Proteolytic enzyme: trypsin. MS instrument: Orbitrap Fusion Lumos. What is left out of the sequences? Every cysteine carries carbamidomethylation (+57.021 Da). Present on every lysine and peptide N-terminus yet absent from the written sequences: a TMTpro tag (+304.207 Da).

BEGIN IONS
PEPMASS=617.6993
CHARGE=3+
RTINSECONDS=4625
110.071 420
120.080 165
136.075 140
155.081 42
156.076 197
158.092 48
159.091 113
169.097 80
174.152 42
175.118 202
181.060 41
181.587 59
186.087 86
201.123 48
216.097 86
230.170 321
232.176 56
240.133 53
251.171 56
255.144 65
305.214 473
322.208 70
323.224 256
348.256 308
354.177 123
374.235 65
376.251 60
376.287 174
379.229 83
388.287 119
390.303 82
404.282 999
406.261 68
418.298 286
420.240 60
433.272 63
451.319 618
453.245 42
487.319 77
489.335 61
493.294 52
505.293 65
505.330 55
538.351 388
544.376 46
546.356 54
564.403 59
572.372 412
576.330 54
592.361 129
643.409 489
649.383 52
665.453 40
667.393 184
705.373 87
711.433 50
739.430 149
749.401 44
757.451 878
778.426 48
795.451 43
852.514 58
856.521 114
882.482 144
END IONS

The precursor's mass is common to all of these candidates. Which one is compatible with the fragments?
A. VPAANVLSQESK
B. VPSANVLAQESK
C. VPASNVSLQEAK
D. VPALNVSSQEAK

Answer A: VPAANVLSQESK. b and y ions matched to peaks: 10 for A, 5 for B, 3 for C and 3 for D.

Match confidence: 0.99
Peak annotations: 404.28: b1, 757.45: b5, 451.32: y1, 643.41: b4, 305.21: intact tag, 572.37: b3, 538.35: y2, 667.39: y3, 376.29: a1, 882.48: y5, 354.18: int PAAN, 856.52: b6, 186.09: int AN, 216.10: int SQ, 169.10: int PA, 240.13: int PAA, 649.38: y3-H2O, 158.09: int AN-CO, 201.12: int LS, 778.43: y4-NH3, 544.38: a3, 795.45: y4, 453.25: int PAANV